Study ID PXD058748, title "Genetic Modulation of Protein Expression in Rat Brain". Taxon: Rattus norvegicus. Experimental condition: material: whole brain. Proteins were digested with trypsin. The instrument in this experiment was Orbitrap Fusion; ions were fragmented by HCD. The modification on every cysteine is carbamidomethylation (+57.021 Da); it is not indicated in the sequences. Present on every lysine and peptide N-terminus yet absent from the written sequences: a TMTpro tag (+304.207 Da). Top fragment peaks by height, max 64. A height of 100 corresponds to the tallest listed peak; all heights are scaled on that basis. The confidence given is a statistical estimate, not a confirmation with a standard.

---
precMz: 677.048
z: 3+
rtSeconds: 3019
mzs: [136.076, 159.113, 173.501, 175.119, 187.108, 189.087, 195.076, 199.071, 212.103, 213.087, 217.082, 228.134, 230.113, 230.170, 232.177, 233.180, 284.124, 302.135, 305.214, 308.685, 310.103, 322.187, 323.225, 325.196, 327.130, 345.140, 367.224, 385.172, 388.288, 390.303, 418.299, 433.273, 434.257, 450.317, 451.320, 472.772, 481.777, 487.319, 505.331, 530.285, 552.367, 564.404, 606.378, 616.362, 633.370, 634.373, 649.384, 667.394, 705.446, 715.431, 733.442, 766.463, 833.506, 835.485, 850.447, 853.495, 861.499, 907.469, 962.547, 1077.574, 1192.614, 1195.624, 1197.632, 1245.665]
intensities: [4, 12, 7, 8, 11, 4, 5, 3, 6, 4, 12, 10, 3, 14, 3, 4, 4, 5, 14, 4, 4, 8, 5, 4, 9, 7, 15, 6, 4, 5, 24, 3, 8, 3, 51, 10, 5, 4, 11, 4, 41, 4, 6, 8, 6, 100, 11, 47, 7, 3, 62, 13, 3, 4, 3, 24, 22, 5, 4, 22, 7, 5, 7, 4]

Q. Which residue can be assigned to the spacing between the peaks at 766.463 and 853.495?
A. The gap amounts to 87.032; the matching residue is serine (S) at residue mass 87.032.

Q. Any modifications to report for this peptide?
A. No.

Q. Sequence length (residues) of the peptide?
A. It has 13 residues.

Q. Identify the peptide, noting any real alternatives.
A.
1. ISEVQTDVSVDTK (0.99)

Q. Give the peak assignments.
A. 451.32 [y1], 552.37 [y2], 667.39 [y3], 766.46 [y4], 853.50 [y5], 418.30 [b1], 505.33 [b2], 634.37 [b3], 733.44 [b4], 861.50 [b5], 962.55 [b6], 1077.57 [b7], 649.38 [y3-H2O], 325.20 [y3-H2O++], 835.49 [y5-H2O], 487.32 [b2-H2O], 616.36 [b3-H2O], 715.43 [b4-H2O], 1245.67 [b9-H2O], 390.30 [a1], 606.38 [a3], 705.45 [a4], 833.51 [a5], 159.11 [internal VS-CO], 187.11 [internal VS], 189.09 [internal SE-CO], 199.07 [internal SE-H2O], 212.10 [internal QT-H2O], 217.08 [internal SE], 228.13 [internal VQ], 230.11 [internal QT], 284.12 [internal DVS-H2O], 302.14 [internal DVS], 327.13 [internal QTD-H2O], 345.14 [internal QTD], 305.21 [cleaved tag]

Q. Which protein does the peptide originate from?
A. Twinfilin-1 (Twf1, Q5RJR2), residues 159 to 171.

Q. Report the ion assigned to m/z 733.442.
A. At m/z 733.442 the ion is b4, which denotes the first 4 residues (ISEV), charge 1+.